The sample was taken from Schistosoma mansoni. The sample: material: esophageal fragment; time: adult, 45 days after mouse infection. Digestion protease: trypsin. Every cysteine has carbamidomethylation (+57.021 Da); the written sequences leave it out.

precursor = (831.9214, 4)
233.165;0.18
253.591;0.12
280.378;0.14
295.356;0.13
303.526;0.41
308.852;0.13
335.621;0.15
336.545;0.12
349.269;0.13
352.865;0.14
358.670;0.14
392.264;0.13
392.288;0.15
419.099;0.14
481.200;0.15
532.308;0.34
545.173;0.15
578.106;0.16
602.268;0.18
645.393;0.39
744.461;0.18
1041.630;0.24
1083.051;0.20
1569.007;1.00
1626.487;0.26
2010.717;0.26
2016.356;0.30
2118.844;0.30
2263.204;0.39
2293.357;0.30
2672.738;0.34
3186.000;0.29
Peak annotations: 532.308 y5 | 645.393 y6 | 744.461 y7 | 1041.630 y10
Sequence: TNLTEEELYEIEKQEFETGPLSVLTNAVK - about even